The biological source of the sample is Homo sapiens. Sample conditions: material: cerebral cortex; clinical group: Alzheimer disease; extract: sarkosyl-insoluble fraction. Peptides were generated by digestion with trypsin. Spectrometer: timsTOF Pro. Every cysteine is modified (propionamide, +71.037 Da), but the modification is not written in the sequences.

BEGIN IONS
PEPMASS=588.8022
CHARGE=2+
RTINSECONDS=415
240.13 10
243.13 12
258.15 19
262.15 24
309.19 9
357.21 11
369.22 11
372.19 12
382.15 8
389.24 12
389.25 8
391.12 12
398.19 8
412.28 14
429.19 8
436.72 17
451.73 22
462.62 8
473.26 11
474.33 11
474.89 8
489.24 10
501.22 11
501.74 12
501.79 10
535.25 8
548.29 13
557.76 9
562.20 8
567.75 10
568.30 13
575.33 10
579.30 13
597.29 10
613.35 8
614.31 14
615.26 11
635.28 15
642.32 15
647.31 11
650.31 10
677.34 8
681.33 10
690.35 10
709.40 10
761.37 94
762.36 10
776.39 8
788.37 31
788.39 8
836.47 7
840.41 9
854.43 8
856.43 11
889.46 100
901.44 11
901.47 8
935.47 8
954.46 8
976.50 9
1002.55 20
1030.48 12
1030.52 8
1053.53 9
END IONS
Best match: CLKGEGEIEK
P(correct): 0.99
PTMs: only the fixed ones; Calculated monoisotopic mass: 1175.5856 Da; Precursor error: +3.6 ppm; Explained intensity: 38%; Bonds covered: 7 of 9; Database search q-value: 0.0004; Protein: Early endosome antigen 1 (EEA1, Q15075); Residues: 1299-1308; Protein's organism: Homo sapiens; Order not fixed by the main ion series: E5-E7
Matched peaks:
y7-H2O++: 372.19
y3+: 389.24
int EGEI: 429.19
y8-NH3++: 436.72
b4+: 473.26
y9++: 501.79
y7+: 761.37
b7+: 788.37
y8+: 889.46
b8+: 901.44
y9+: 1002.55
b9+: 1030.48